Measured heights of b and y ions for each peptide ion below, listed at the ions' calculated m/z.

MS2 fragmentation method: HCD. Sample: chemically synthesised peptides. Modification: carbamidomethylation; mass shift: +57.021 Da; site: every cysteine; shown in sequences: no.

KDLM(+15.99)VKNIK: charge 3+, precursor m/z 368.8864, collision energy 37
mz:147.113 ab:100.0 (y1)
mz:244.129 ab:21.4 (b2)
mz:260.197 ab:28.1 (y2)
mz:357.213 ab:44.9 (b3)
mz:374.240 ab:47.7 (y3)
mz:374.723 ab:16.0 (y6(2+))
mz:423.231 ab:35.6 (b7(2+))
mz:502.335 ab:38.9 (y4)
mz:504.249 ab:9.7 (b4)
mz:601.403 ab:27.8 (y5)
mz:603.317 ab:9.5 (b5)
mz:748.439 ab:16.1 (y6)

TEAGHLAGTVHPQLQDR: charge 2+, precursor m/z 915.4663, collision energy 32
mz:175.119 ab:27.7 (y1)
mz:231.098 ab:4.6 (b2)
mz:290.146 ab:4.2 (y2)
mz:302.135 ab:1.6 (b3)
mz:359.156 ab:1.5 (b4)
mz:418.204 ab:8.3 (y3)
mz:496.215 ab:48.8 (b5)
mz:531.289 ab:6.7 (y4)
mz:609.299 ab:43.3 (b6)
mz:611.320 ab:3.8 (y11(2+))
mz:659.347 ab:4.6 (y5)
mz:667.862 ab:4.7 (y12(2+))
mz:680.336 ab:25.5 (b7)
mz:736.392 ab:16.9 (y13(2+))
mz:737.358 ab:9.6 (b8)
mz:756.400 ab:100.0 (y6)
mz:764.903 ab:11.4 (y14(2+))
mz:770.897 ab:0.9 (b15(2+))
mz:800.421 ab:21.8 (y15(2+))
mz:828.410 ab:1.4 (b16(2+))
mz:838.405 ab:8.1 (b9)
mz:864.942 ab:2.4 (y16(2+))
mz:893.459 ab:51.8 (y7)
mz:937.474 ab:10.8 (b10)
mz:992.527 ab:16.1 (y8)
mz:1074.533 ab:23.7 (b11)
mz:1093.575 ab:9.5 (y9)
mz:1150.596 ab:53.5 (y10)
mz:1221.633 ab:73.5 (y11)
mz:1299.644 ab:2.3 (b13)
mz:1334.718 ab:28.8 (y12)
mz:1412.728 ab:1.3 (b14)
mz:1471.776 ab:1.1 (y13)
mz:1528.798 ab:1.2 (y14)
mz:1540.787 ab:1.0 (b15)
mz:1655.814 ab:4.8 (b16)

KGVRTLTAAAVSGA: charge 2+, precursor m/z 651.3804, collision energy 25
mz:234.108 ab:22.7 (y3)
mz:333.177 ab:8.6 (y4)
mz:449.777 ab:7.8 (b9(2+))
mz:485.296 ab:68.9 (b10(2+))
mz:534.830 ab:100.0 (b11(2+))
mz:578.346 ab:55.8 (b12(2+))
mz:606.857 ab:16.8 (b13(2+))
mz:647.336 ab:5.6 (y8)
mz:827.510 ab:3.8 (b8)
mz:898.547 ab:7.1 (b9)
mz:969.584 ab:21.3 (b10)
mz:1068.652 ab:20.7 (b11)

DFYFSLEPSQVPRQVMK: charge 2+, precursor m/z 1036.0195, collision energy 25
mz:147.113 ab:5.8 (y1)
mz:263.103 ab:9.7 (b2)
mz:278.153 ab:10.5 (y2)
mz:377.222 ab:2.4 (y3)
mz:426.166 ab:34.4 (b3)
mz:505.280 ab:2.3 (y4)
mz:573.234 ab:11.9 (b4)
mz:585.327 ab:6.4 (y10(2+))
mz:649.848 ab:7.4 (y11(2+))
mz:660.266 ab:15.0 (b5)
mz:661.381 ab:2.5 (y5)
mz:706.390 ab:6.5 (y12(2+))
mz:749.906 ab:14.2 (y13(2+))
mz:758.434 ab:43.9 (y6)
mz:773.350 ab:11.1 (b6)
mz:823.440 ab:23.9 (y14(2+))
mz:857.503 ab:13.4 (y7)
mz:897.446 ab:3.2 (b15(2+))
mz:902.393 ab:31.2 (b7)
mz:904.972 ab:14.8 (y15(2+))
mz:962.967 ab:3.2 (b16(2+))
mz:978.506 ab:30.2 (y16(2+))
mz:1072.593 ab:3.5 (y9)
mz:1169.646 ab:100.0 (y10)
mz:1298.688 ab:17.0 (y11)
mz:1313.605 ab:6.3 (b11)
mz:1411.773 ab:4.8 (y12)
mz:1498.805 ab:5.0 (y13)

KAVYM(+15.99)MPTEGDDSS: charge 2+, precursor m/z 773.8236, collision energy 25
mz:106.050 ab:10.7 (y1)
mz:193.082 ab:45.7 (y2)
mz:200.139 ab:11.8 (b2)
mz:299.208 ab:40.3 (b3)
mz:462.271 ab:33.7 (b4)
mz:480.157 ab:17.4 (y5)
mz:609.200 ab:12.3 (y6)
mz:609.307 ab:30.8 (b5)
mz:677.786 ab:26.5 (b12(2+))
mz:721.302 ab:28.1 (b13(2+))
mz:740.347 ab:100.0 (b6)
mz:807.300 ab:78.3 (y8)
mz:938.447 ab:33.2 (b8)
mz:1067.490 ab:46.8 (b9)
mz:1239.538 ab:23.4 (b11)
mz:1354.565 ab:19.3 (b12)

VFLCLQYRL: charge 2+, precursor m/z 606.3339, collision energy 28
mz:132.102 ab:0.8 (y1)
mz:247.144 ab:56.7 (b2)
mz:288.203 ab:5.9 (y2)
mz:346.708 ab:0.3 (y5(2+))
mz:360.228 ab:8.5 (b3)
mz:426.723 ab:7.0 (y6(2+))
mz:451.266 ab:13.2 (y3)
mz:483.266 ab:15.1 (y7(2+))
mz:520.259 ab:3.9 (b4)
mz:540.787 ab:2.0 (b8(2+))
mz:556.800 ab:7.7 (y8(2+))
mz:579.325 ab:24.5 (y4)
mz:633.343 ab:1.5 (b5)
mz:692.409 ab:39.6 (y5)
mz:761.401 ab:1.4 (b6)
mz:852.440 ab:85.2 (y6)
mz:924.465 ab:0.7 (b7)
mz:965.524 ab:100.0 (y7)
mz:1080.566 ab:0.7 (b8)
mz:1112.592 ab:14.8 (y8)

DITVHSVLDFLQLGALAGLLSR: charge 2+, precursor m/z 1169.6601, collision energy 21
mz:175.119 ab:7.2 (y1)
mz:262.151 ab:6.9 (y2)
mz:375.235 ab:12.3 (y3)
mz:545.341 ab:15.2 (y5)
mz:566.293 ab:33.8 (b5)
mz:616.378 ab:14.0 (y6)
mz:653.325 ab:9.8 (b6)
mz:729.462 ab:7.4 (y7)
mz:752.394 ab:9.1 (b7)
mz:857.520 ab:54.3 (y9)
mz:865.478 ab:33.2 (b8)
mz:955.547 ab:100.0 (y18(2+))
mz:970.604 ab:32.9 (y10)
mz:980.505 ab:34.5 (b9)
mz:1005.081 ab:9.6 (y19(2+))
mz:1055.605 ab:14.2 (y20(2+))
mz:1098.663 ab:32.0 (y11)
mz:1112.147 ab:14.4 (y21(2+))
mz:1240.657 ab:26.2 (b11)
mz:1358.815 ab:28.4 (y13)
mz:1368.716 ab:31.4 (b12)
mz:1473.842 ab:33.2 (y14)
mz:1481.800 ab:28.5 (b13)
mz:1586.927 ab:30.6 (y15)
mz:1609.858 ab:11.3 (b15)
mz:1773.027 ab:26.7 (y17)
mz:1793.980 ab:11.4 (b17)

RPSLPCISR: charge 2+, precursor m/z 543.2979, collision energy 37
mz:175.119 ab:59.9 (y1)
mz:254.161 ab:4.9 (b2)
mz:262.151 ab:6.5 (y2)
mz:276.169 ab:11.1 (b5(2+))
mz:316.663 ab:5.6 (y5(2+))
mz:341.193 ab:4.0 (b3)
mz:356.184 ab:5.6 (b6(2+))
mz:373.205 ab:1.5 (y6(2+))
mz:375.235 ab:4.9 (y3)
mz:412.726 ab:0.8 (b7(2+))
mz:454.277 ab:38.0 (b4)
mz:456.242 ab:3.5 (b8(2+))
mz:465.247 ab:12.7 (y8(2+))
mz:551.330 ab:2.8 (b5)
mz:632.318 ab:52.1 (y5)
mz:711.361 ab:32.7 (b6)
mz:745.403 ab:14.7 (y6)
mz:824.445 ab:11.0 (b7)
mz:832.435 ab:23.7 (y7)
mz:911.477 ab:20.7 (b8)
mz:929.487 ab:100.0 (y8)

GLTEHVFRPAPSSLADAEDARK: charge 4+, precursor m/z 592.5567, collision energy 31
mz:147.113 ab:19.2 (y1)
mz:171.113 ab:20.9 (b2)
mz:187.629 ab:6.3 (y3(2+))
mz:245.143 ab:3.7 (y4(2+))
mz:272.160 ab:10.7 (b3)
mz:303.214 ab:4.1 (y2)
mz:309.664 ab:8.0 (y5(2+))
mz:319.169 ab:3.3 (b6(2+))
mz:345.182 ab:39.5 (y6(2+))
mz:374.251 ab:57.3 (y3)
mz:402.696 ab:16.7 (y7(2+))
mz:438.215 ab:17.6 (y8(2+))
mz:470.754 ab:6.2 (b8(2+))
mz:489.278 ab:54.2 (y4)
mz:538.262 ab:16.6 (b5)
mz:538.273 ab:16.6 (y10(2+))
mz:554.799 ab:14.2 (b10(2+))
mz:603.325 ab:3.5 (b11(2+))
mz:618.321 ab:46.8 (y5)
mz:630.315 ab:12.4 (y12(2+))
mz:637.330 ab:17.1 (b6)
mz:646.841 ab:20.8 (b12(2+))
mz:656.341 ab:24.2 (y18(3+))
mz:689.358 ab:46.5 (y6)
mz:690.357 ab:100.0 (b13(2+))
mz:699.355 ab:6.3 (y19(3+))
mz:733.038 ab:6.4 (y20(3+))
mz:746.899 ab:32.4 (b14(2+))
mz:784.399 ab:5.3 (b7)
mz:804.385 ab:56.4 (y7)
mz:839.931 ab:29.2 (b16(2+))
mz:865.945 ab:7.6 (y16(2+))
mz:875.422 ab:32.3 (y8)
mz:915.479 ab:6.5 (y17(2+))
mz:940.500 ab:8.5 (b8)
mz:1108.590 ab:4.3 (b10)